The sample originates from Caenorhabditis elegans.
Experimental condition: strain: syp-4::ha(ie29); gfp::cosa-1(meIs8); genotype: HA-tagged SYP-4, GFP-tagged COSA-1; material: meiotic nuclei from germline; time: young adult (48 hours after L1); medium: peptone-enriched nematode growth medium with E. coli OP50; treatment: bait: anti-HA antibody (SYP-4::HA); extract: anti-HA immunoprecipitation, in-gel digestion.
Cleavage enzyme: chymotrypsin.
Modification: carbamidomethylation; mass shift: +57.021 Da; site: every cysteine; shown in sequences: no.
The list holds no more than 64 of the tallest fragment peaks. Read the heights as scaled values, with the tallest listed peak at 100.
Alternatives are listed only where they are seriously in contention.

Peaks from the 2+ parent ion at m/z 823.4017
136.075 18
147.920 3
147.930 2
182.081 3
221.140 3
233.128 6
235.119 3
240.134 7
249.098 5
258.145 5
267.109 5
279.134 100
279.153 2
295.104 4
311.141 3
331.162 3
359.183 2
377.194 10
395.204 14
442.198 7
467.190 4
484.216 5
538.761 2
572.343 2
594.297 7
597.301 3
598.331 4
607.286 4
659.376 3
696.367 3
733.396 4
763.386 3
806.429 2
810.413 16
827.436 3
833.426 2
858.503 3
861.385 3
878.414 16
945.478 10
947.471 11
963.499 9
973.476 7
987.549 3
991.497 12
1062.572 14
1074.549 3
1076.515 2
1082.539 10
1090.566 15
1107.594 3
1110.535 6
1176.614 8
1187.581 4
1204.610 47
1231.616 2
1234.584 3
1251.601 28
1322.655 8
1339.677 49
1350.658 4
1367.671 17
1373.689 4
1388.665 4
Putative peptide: KEHPDRDLVNYPY
Estimated confidence: 0.99
Elemental formula: C74H108N20O23
Calculated monoisotopic mass: 1644.7896 Da
Error: -0.5 ppm
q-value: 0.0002
Source protein: ATP synthase F(0) complex subunit B2, mitochondrial (asb-2, Q19126)
Residues: 85-97
Observed mass: 1644.789 Da
Assigned peaks:
| m/z | ion |
|---|---|
| 136.075 | immonium Y |
| 182.081 | y1 |
| 235.119 | int. HP |
| 240.134 | b2-H2O |
| 249.098 | int. EH-H2O |
| 258.145 | b2 |
| 267.109 | int. EH |
| 279.134 | y2 |
| 377.194 | b3-H2O |
| 395.204 | b3 |
| 442.198 | y3 |
| 484.216 | int. PDRD |
| 594.297 | b10-NH3++ |
| 597.301 | int. PDRDL |
| 607.286 | b5 |
| 696.367 | int. PDRDLV |
| 763.386 | b6 |
| 861.385 | b7-NH3 |
| 878.414 | b7 |
| 963.499 | a8 |
| 991.497 | b8 |
| 1062.572 | a9 |
| 1090.566 | b9 |
| 1176.614 | a10 |
| 1187.581 | b10-NH3 |
| 1204.610 | b10 |
| 1234.584 | y10-NH3 |
| 1251.601 | y10 |
| 1339.677 | a11 |
| 1367.671 | b11 |
| 1388.665 | y11 |